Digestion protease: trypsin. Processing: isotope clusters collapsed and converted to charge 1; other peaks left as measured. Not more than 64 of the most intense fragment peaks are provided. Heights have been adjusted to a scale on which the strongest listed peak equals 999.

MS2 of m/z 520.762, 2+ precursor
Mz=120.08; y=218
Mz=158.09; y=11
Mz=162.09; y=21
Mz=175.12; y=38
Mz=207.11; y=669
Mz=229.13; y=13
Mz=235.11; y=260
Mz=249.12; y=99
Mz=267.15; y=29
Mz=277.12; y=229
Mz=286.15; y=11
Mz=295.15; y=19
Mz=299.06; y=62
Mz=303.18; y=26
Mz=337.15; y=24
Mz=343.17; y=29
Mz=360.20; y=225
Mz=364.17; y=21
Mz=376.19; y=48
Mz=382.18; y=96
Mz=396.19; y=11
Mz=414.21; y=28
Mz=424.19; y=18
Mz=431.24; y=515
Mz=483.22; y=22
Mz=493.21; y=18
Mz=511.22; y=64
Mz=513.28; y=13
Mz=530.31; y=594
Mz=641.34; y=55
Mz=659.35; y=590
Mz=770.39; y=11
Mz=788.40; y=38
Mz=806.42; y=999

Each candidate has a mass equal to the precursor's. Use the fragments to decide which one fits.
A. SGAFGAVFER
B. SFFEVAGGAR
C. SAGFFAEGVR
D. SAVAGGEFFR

B. Count the b and y ions that match: 1 for A, 10 for B, 1 for C and 1 for D.

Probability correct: 99%
Annotated peaks:
120.08: imm(F)
158.09: y(1)-NH3
175.12: y(1)
207.11: a(2)
229.13: y(2)-NH3
235.11: b(2)
249.12: int FE-CO
267.15: int FF-CO
277.12: int FE
286.15: y(3)-NH3
295.15: int FF
303.18: y(3)
343.17: y(4)-NH3
360.20: y(4)
364.17: b(3)-H2O
376.19: int FEV
382.18: b(3)
414.21: y(5)-NH3
424.19: int FFE
431.24: y(5)
483.22: a(4)
493.21: b(4)-H2O
511.22: b(4)
513.28: y(6)-NH3
530.31: y(6)
641.34: y(7)-H2O
659.35: y(7)
788.40: y(8)-H2O
806.42: y(8)